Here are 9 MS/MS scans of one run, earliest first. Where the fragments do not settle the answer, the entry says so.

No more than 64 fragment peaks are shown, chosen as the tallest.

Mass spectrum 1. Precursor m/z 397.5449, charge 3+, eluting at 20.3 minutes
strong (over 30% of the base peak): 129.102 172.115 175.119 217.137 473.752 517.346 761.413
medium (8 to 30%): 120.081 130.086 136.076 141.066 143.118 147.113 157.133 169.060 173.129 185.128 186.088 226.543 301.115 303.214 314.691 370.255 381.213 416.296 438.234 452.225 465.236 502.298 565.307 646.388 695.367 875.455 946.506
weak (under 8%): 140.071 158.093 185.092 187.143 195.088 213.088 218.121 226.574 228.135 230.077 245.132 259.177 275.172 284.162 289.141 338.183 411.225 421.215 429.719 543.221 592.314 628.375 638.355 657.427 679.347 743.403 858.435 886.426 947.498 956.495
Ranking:
1. MIANDETIKR (confidence 99%)
Precursor mass error: +0.3 ppm | Share of listed intensity explained: 54% | Bonds covered: 8 of 9
Fragment annotation: 157.133: int IA-CO, 158.093: y1-NH3, 175.119: y1, 185.128: int IA, 186.088: int AN, 217.137: a2, 230.077: int ND, 245.132: b2, 259.177: y4++, 301.115: int AND, 303.214: y2, 314.691: y5-H2O++, 381.213: y6++, 416.296: y3, 429.719: y7-NH3++, 438.234: y7++, 465.236: y8-NH3++, 473.752: y8++, 517.346: y4, 628.375: y5-H2O, 646.388: y5, 743.403: y6-H2O, 761.413: y6, 858.435: y7-NH3, 875.455: y7, 946.506: y8

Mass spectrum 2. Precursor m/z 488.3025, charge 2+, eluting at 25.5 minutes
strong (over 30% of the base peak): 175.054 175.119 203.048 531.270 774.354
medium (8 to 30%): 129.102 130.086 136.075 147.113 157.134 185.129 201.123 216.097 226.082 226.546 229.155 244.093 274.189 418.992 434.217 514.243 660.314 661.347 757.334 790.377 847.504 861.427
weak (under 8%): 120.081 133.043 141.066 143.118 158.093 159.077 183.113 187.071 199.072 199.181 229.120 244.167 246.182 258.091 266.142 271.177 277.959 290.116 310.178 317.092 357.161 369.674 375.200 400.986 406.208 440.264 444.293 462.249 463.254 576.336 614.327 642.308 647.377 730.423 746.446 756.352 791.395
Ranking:
1. KGAFVQVVK (confidence 50%)
Fragment annotation: 120.081: imm(F), 129.102: y1-H2O, 130.086: y1-NH3, 147.113: y1, 229.155: y2-NH3, 246.182: y2, 614.327: b6-NH3, 730.423: b7, 847.504: y8

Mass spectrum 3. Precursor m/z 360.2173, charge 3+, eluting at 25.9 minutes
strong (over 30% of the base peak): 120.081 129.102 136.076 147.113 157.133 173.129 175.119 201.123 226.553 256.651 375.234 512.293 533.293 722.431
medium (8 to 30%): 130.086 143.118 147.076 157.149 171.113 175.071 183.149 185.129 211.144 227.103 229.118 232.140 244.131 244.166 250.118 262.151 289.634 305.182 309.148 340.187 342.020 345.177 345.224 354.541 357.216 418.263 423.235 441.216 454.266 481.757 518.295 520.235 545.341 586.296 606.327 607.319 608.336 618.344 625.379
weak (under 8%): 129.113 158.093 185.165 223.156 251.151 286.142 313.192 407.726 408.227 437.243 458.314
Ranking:
1. KDIPLHLSR (confidence 99%)
Precursor mass error: +0.5 ppm | Share of listed intensity explained: 27% | Bonds covered: 7 of 8
Fragment annotation: 129.113: imm(R), 158.093: y1-NH3, 175.119: y1, 227.103: b2-NH3, 244.131: b2, 256.651: y4++, 262.151: y2, 313.192: y5++, 340.187: b3-NH3, 354.541: prec-NH3+++, 357.216: b3, 375.234: y3, 418.263: y7++, 437.243: b4-NH3, 454.266: b4, 512.293: y4, 625.379: y5, 722.431: y6

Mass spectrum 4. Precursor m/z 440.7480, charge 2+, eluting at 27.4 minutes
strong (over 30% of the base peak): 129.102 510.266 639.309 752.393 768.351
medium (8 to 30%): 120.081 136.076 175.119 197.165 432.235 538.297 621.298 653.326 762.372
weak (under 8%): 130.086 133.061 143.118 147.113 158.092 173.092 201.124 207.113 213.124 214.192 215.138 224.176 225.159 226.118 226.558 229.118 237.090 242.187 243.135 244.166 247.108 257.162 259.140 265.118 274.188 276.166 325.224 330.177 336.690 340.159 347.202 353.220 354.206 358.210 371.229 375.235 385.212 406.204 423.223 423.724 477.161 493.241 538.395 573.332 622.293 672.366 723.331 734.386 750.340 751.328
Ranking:
1. KIEYATR (confidence 99%)
Precursor mass error: +0.0 ppm | Share of listed intensity explained: 48% | Bonds covered: 6 of 6
Fragment annotation: 136.076: imm(Y), 158.092: y1-NH3, 173.092: int AT, 175.119: y1, 214.192: a2, 215.138: int IE-CO, 224.176: b2-H2O, 225.159: b2-NH3, 242.187: b2, 243.135: int IE, 259.140: y2-NH3, 276.166: y2, 330.177: y3-NH3, 347.202: y3, 353.220: b3-H2O, 354.206: b3-NH3, 371.229: b3, 432.235: prec-NH3++, 493.241: y4-NH3, 510.266: y4, 621.298: y5-H2O, 639.309: y5, 734.386: y6-H2O, 752.393: y6

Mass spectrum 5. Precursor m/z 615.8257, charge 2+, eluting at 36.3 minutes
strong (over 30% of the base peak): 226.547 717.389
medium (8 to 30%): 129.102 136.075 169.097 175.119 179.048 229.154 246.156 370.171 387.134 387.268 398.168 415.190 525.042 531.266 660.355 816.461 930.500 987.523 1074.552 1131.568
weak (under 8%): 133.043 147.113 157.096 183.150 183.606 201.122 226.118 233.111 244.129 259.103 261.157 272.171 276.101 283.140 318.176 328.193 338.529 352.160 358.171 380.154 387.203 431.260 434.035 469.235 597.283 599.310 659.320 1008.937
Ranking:
1. VGSGNVGGTN[Deamidated]VLR (confidence 98%)
Precursor mass error: +0.4 ppm | Share of listed intensity explained: 53% | Bonds covered: 9 of 12
Fragment annotation: 129.102: a2, 157.096: b2, 175.119: y1, 226.118: b3-H2O, 244.129: b3, 259.103: int SGN, 283.140: b4-H2O, 358.171: int SGNV, 387.268: y3, 398.168: b5-NH3, 415.190: b5, 660.355: y6, 717.389: y7, 816.461: y8, 930.500: y9, 987.523: y10, 1074.552: y11, 1131.568: y12

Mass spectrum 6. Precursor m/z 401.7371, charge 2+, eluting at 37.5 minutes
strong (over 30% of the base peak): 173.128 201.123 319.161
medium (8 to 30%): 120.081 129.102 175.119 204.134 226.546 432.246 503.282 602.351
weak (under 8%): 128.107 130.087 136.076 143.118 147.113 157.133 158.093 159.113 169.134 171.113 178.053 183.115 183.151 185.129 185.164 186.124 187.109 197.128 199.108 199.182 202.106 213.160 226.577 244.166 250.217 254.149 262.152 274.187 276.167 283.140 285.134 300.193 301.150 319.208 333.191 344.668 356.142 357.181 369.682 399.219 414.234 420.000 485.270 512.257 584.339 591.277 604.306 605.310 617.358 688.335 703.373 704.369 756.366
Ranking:
1. SLVAIN[Deamidated]GK (confidence 99%)
Precursor mass error: +0.0 ppm | Share of listed intensity explained: 69% | Bonds covered: 6 of 7
Fragment annotation: 129.102: y1-H2O, 130.087: y1-NH3, 143.118: int VA-CO, 147.113: y1, 157.133: int AI-CO, 171.113: int VA, 173.128: a2, 183.115: b2-H2O, 185.129: int AI, 185.164: int LV-CO, 186.124: y2-H2O, 187.109: y2-NH3, 201.123: b2, 204.134: y2, 213.160: int LV, 300.193: b3, 301.150: y3-H2O, 319.161: y3, 414.234: y4-H2O, 432.246: y4, 503.282: y5, 602.351: y6

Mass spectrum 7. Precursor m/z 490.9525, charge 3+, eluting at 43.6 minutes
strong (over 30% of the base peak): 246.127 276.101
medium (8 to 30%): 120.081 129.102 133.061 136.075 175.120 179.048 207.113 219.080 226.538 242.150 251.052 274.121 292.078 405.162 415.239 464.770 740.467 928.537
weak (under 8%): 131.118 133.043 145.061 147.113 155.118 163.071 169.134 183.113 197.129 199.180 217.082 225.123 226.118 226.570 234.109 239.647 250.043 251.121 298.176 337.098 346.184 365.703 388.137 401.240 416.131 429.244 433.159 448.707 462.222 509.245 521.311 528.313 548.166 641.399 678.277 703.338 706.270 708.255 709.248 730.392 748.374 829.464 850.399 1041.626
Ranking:
1. ILTHHQVVLPVTN (confidence 85%)
Precursor mass error: +0.2 ppm | Share of listed intensity explained: 15% | Bonds covered: 6 of 12
Fragment annotation: 133.061: y1, 199.180: a2, 217.082: y2-NH3, 234.109: y2, 365.703: b6++, 415.239: b7++, 464.770: b8++, 521.311: b9++, 730.392: b6, 829.464: b7, 928.537: b8, 1041.626: b9

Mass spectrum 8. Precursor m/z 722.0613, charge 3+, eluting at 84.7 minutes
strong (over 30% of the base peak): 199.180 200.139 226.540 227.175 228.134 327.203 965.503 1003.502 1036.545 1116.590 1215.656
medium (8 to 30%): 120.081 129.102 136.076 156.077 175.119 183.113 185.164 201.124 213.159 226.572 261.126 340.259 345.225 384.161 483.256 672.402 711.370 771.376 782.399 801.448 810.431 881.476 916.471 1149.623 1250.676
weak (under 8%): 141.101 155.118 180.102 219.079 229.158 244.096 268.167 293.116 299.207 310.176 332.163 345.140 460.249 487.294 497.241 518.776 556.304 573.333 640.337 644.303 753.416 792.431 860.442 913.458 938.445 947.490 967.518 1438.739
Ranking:
1. LLIVTDAGMTIAPDLEQKVH (confidence 99%)
Precursor mass error: +0.5 ppm | Share of listed intensity explained: 31% | Bonds covered: 10 of 19
Fragment annotation: 156.077: y1, 199.180: a2, 227.175: b2, 340.259: b3, 345.140: int TDAG, 483.256: y8++, 518.776: y9++, 640.337: y5, 711.370: int PDLEQK, 753.416: y6, 947.490: y8-H2O, 965.503: y8, 1036.545: y9, 1149.623: y10, 1250.676: y11, 1438.739: y13

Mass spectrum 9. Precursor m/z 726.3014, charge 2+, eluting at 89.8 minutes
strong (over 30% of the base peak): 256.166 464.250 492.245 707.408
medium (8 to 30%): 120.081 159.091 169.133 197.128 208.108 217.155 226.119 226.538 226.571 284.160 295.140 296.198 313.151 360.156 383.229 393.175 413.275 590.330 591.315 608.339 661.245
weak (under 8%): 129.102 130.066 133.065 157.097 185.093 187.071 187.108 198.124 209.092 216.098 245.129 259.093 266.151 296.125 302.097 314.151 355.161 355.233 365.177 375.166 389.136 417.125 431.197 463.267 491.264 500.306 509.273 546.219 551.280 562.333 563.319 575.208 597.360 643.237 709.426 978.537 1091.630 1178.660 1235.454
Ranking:
1. WSDGEPFDADDVV (confidence 40%)
Fragment annotation: 120.081: imm(F), 159.091: imm(W), 217.155: y2, 575.208: b5, 1235.454: b11

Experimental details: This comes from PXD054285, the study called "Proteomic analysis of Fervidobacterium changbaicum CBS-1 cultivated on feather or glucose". Origin (species): Fervidobacterium changbaicum. Experimental condition: strain: CBS-1; genome: CP026721. Digestion was done with trypsin. Which instrument? Orbitrap Exploris 480.